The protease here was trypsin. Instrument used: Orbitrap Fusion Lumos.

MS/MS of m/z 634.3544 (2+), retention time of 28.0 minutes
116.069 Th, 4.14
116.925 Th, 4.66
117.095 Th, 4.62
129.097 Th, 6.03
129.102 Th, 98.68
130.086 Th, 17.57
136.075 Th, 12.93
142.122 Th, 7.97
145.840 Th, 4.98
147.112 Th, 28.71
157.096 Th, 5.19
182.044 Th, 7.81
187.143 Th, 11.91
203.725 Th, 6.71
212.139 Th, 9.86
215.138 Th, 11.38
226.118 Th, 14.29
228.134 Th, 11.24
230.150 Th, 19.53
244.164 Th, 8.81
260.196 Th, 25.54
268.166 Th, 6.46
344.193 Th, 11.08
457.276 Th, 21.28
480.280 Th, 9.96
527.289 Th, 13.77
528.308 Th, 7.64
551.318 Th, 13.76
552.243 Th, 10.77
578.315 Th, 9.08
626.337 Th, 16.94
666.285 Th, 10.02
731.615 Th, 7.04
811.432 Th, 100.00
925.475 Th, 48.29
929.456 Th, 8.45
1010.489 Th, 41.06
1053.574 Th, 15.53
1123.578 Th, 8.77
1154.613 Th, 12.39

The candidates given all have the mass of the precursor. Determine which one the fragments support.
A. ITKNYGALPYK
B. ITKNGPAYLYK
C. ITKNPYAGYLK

Option C, ITKNPYAGYLK.

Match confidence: very strong
Peak assignments:
811.432,y(7)
129.102,y(1)-H2O
925.475,y(8)
147.112,y(1)
260.196,y(2)
457.276,b(4)
230.150,int(TK)
130.086,y(1)-NH3
1053.574,y(9)
527.289,y(9) 2+
551.318,y(5)
136.075,imm. Y
1154.613,y(10)
187.143,a(2)
215.138,b(2)
344.193,int(TKN)
552.243,int(PYAGY)
480.280,y(4)
212.139,int(TK-H2O)